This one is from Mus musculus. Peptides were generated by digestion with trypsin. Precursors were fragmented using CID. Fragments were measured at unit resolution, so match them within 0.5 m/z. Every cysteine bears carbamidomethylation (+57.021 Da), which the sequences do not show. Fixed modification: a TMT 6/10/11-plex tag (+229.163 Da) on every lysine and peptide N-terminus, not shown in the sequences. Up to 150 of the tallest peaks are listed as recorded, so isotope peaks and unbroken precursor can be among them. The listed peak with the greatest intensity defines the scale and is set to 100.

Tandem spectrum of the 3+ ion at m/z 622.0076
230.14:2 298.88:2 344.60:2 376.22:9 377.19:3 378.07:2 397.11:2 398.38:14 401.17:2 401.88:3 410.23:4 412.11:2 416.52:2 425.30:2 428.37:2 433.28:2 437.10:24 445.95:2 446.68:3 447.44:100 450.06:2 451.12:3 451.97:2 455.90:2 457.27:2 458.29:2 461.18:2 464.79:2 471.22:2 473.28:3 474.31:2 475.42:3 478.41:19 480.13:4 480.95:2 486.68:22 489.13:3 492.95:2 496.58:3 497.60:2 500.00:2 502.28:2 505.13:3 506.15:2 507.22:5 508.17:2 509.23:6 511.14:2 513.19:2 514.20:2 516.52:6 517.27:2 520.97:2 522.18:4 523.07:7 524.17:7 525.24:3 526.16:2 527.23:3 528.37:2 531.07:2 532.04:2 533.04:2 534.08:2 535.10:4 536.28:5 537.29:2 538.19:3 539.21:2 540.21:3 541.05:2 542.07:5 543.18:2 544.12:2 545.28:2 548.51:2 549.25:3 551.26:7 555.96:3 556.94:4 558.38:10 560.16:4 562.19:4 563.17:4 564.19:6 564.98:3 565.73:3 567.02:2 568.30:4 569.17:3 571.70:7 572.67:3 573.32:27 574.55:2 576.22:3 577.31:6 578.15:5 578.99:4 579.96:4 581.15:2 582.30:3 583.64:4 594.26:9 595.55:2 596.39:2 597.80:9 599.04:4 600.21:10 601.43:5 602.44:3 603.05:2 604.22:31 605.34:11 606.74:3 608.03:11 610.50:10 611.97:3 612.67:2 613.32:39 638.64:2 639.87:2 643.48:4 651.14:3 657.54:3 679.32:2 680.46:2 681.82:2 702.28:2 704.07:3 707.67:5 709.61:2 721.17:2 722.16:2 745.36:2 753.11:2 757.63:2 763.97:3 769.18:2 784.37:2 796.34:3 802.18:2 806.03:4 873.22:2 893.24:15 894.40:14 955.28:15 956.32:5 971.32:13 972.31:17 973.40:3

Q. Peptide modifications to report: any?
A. Yes - oxidation on M4 and phosphorylation on S12.

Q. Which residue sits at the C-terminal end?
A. Residue: lysine (K).

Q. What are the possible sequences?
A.
* EVPM(ox)VAVPPVGS(ph)K | 0.99

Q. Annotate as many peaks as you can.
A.
mz,ion
376.22,y1
600.21,y3
796.34,y5
893.24,y6
447.44,y6++
702.28,b4
437.10,b6++
971.32,b7
486.68,b7++
502.28,y3-H3PO4

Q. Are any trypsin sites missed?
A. No missed cleavages.

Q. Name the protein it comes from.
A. Ribosome-binding protein 1 (Rrbp1, Q99PL5), residues 176 to 188.